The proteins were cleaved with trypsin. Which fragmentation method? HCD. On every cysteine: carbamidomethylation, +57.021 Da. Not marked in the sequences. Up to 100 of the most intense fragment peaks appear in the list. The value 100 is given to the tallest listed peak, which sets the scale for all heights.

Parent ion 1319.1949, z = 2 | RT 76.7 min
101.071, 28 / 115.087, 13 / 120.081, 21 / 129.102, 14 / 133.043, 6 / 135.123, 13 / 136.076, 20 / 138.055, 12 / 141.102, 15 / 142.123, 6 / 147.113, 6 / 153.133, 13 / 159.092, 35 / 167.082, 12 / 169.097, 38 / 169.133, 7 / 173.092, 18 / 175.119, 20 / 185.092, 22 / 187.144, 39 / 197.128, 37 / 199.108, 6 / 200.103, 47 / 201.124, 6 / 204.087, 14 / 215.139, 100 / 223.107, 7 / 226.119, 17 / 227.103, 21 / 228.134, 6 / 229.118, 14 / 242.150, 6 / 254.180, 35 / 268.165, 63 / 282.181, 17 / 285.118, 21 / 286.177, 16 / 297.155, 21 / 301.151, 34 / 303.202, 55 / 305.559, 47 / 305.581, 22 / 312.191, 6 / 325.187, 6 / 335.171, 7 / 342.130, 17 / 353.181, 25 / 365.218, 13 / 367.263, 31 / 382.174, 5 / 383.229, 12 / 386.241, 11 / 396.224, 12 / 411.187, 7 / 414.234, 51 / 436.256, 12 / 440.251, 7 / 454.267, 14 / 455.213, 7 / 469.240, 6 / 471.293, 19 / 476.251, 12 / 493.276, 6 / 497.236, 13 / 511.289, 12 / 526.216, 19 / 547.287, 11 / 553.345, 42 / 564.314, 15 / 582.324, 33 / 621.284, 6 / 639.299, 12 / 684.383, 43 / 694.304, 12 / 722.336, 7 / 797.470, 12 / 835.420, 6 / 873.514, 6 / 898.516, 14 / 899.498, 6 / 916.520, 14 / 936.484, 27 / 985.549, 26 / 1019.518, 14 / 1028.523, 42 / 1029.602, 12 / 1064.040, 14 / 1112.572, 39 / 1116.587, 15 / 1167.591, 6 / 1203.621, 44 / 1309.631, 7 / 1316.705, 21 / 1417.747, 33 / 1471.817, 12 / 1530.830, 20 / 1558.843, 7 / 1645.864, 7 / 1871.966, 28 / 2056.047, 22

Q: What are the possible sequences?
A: LTAQPAPSPEDLTLSMSTIMWLTK[+6.0201] [0.90]

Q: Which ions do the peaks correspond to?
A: 101.071 (immonium Q); 135.123 (y1-H2O); 141.102 (internal PA-CO); 153.133 (y1); 159.092 (immonium W); 167.082 (internal PS-H2O); 169.097 (internal PA); 173.092 (internal TA); 185.092 (internal PS); 187.144 (a2); 197.128 (b2-H2O); 199.108 (internal PE-CO); 200.103 (internal AQ); 201.124 (internal LS); 215.139 (b2); 226.119 (internal QP); 227.103 (internal PE); 229.118 (internal DL); 254.180 (y2); 268.165 (b3-H2O); 286.177 (b3); 297.155 (internal AQP); 301.151 (internal TAQ); 342.130 (internal PED); 353.181 (internal PAPS); 367.263 (y3); 386.241 (a4); 396.224 (b4-H2O); 411.187 (internal PSPE); 414.234 (b4); 455.213 (internal PEDL); 493.276 (b5-H2O); 511.289 (b5); 526.216 (internal PSPED); 553.345 (y4); 564.314 (b6-H2O); 582.324 (b6); 639.299 (internal PSPEDL); 684.383 (y5); 797.470 (y6); 898.516 (y7); 936.484 (y16 2+); 985.549 (y8); 1019.518 (y18-H2O 2+); 1028.523 (y18 2+); 1064.040 (y19 2+); 1112.572 (y20 2+); 1116.587 (y9); 1167.591 (y21-H2O 2+); 1203.621 (y10); 1316.705 (y11); 1417.747 (y12); 1530.830 (y13); 1645.864 (y14); 1871.966 (y16); 2056.047 (y18)

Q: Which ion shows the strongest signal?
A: The peak at m/z 215.139 belongs to b2, i.e. the first 2 residues (LT), charge 1+.

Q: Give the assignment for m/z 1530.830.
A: The peak at m/z 1530.830 is y13: the last 13 residues (LTLSMSTIMWLTK), charge 1+.